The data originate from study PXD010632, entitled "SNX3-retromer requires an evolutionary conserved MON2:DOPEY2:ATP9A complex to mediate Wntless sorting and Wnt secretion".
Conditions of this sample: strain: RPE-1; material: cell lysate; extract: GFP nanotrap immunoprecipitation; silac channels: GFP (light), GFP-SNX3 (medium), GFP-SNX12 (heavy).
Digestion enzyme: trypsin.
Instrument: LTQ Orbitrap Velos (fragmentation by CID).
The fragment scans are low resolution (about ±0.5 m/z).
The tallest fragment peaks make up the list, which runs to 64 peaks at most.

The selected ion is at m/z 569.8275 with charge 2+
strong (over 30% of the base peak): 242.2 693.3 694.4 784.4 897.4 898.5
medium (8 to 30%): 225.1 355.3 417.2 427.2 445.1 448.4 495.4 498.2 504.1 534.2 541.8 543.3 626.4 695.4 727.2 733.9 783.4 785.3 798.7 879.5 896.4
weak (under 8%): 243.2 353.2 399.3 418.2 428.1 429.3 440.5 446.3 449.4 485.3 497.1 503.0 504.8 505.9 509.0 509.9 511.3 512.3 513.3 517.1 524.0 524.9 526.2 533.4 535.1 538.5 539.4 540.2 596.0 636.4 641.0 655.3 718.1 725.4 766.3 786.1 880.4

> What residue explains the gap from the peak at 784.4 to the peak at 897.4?
The gap amounts to 113.0; the matching residue is leucine or isoleucine (L/I) at residue mass 113.1.

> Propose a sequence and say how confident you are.
  IQIGTQAIER(+10.01): near certain, 99%

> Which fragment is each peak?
{"225.1": "b2-NH3", "242.2": "b2", "355.3": "b3", "427.2": "y3", "428.1": "y3 13C", "485.3": "a5", "498.2": "y4", "626.4": "y5", "766.3": "y7-H2O", "784.4": "y7", "785.3": "y7 13C", "879.5": "y8-H2O", "897.4": "y8", "898.5": "y8 13C"}